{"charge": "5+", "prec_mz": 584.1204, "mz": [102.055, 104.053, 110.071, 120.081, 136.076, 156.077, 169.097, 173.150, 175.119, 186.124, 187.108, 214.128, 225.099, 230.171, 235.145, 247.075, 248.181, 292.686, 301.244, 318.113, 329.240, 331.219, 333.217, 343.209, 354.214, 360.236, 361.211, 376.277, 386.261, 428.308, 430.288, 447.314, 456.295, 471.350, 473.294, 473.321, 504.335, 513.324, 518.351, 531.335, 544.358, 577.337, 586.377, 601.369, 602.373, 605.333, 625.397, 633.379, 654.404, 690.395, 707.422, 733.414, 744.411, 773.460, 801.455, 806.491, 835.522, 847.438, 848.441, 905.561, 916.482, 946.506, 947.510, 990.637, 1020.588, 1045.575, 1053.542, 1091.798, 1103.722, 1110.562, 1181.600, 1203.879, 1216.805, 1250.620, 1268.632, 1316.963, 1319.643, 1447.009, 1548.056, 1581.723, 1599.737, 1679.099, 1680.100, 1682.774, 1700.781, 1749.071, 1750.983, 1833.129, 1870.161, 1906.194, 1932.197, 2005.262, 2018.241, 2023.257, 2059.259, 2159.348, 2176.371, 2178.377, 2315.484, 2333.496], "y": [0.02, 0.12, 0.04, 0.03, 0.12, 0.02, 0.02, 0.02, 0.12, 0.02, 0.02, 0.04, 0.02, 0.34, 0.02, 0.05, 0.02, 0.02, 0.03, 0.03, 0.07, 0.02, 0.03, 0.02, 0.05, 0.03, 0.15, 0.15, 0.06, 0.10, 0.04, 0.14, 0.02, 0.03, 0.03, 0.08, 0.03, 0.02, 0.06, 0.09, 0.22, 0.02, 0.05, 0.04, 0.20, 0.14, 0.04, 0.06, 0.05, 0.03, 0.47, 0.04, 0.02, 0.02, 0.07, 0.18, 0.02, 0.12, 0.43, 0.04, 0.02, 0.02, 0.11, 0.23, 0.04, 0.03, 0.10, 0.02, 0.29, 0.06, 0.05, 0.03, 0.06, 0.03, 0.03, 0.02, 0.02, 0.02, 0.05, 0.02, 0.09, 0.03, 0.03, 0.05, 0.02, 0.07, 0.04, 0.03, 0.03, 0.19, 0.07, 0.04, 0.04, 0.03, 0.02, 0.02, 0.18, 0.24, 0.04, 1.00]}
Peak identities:
376.277: y1 +K(+229.16)
447.314: y2 +A
518.351: y3 +A
633.379: y4 +D
990.637: y5 +K(+229.16)
1103.722: y6 +L
1216.805: y7 +L
361.211: b1 +(+229.16)-M
605.333: b3 +PF
801.455: b5 +PV
916.482: b6 +N(+0.98)
1053.542: b7 +H
1110.562: b8 +G
1181.600: b9 +A
1268.632: b10 +S
1599.737: b13 +SED
1700.781: b14 +T
430.288: y2-NH3
1250.620: b10-H2O
1581.723: b13-H2O
1682.774: b14-H2O
333.217: a1
577.337: a3
773.460: a5
586.377: internal-LK(+229.16)D
102.055: imm E
104.053: imm M
110.071: imm H
120.081: imm F
230.171: intact tag
Possible identities:
1. (+229.16)-MPFPVN(+0.98)HGASSEDTLLK(+229.16)DAAK(+229.16) - confident, 99%
PTMs: a TMT 6/10/11-plex tag on the N-terminus, deamidation on N6, a TMT 6/10/11-plex tag on K17 and a TMT 6/10/11-plex tag on K21
Formula: C121[13C]12H213N28[15N]3O39S
Share of listed intensity explained: 31%
Bond coverage: 16 of 20
Protein: Ubiquitin carboxyl-terminal hydrolase isozyme L1 (UCHL1, P09936)
Position in protein: 179-199
Taxon: Homo sapiens
Measured neutral mass: 2915.566 Da
Order taken from the database: P2-F3, P4-V5, S11-D13

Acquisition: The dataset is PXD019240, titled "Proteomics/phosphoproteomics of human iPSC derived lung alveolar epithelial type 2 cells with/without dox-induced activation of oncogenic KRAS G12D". Organism of origin: Homo sapiens. The sample: strain: iPSC line with NKX2-1 GFP and SFTPC tdTomato reporters; material: iPSC-derived alveolar epithelial type 2 cells; genotype: doxycycline-inducible KRAS G12D in AAVS1; extract: whole proteome; tmt mix: doxycycline vs vehicle. Enzyme: trypsin. For these measurements the instrument was Q Exactive HF-X. Processing: isotope clusters collapsed and converted to charge 1; other peaks left as measured.